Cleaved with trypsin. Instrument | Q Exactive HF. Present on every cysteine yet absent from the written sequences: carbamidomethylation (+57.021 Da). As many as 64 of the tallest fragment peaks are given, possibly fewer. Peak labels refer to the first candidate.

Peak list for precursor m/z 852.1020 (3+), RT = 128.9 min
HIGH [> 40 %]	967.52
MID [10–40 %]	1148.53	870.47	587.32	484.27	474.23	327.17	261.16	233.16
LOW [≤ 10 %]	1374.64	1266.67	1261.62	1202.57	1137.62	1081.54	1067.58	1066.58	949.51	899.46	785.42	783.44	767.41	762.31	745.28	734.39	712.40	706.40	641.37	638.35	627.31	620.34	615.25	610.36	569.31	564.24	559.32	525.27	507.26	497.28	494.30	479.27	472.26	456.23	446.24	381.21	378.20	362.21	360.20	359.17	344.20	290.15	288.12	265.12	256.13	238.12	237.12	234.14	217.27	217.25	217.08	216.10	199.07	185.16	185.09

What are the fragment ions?
185.09	internal PS
199.07	internal SE-H2O
216.10	internal NT
217.08	internal SE
233.16	a2
234.14	y2
237.12	internal TY-CO
238.12	internal PSA-H2O
256.13	internal PSA
261.16	b2
265.12	internal TY
288.12	internal SEA
290.15	internal AAF
327.17	internal PSAA
344.20	b3-H2O
362.21	b3
378.20	internal LTY
381.21	y3
474.23	internal PSAAF
479.27	internal AFLF
484.27	y9^2
494.30	y4
497.28	a4
507.26	b4-H2O
525.27	b4
587.32	internal PSAAFL
610.36	a5
620.34	b5-H2O
638.35	b5
641.37	y5
712.40	y6
767.41	b6-H2O
783.44	y7
785.42	b6
870.47	y8
899.46	b7
949.51	y9-H2O
967.52	y9
1137.62	y11
1266.67	y12

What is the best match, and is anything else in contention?
FLTYIFNSNTSEAVPSAAFLFSK
Probability: 99%

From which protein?
Cation-transporting P-type ATPase (IGS65_000915, A0AAX1K2Q8), residues 715 to 737.

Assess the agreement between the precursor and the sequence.
Expected m/z 852.1003; deviation +2.0 ppm.

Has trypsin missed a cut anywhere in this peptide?
Missed sites: 0.

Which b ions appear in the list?
b2, b3, b4, b5, b6 and b7.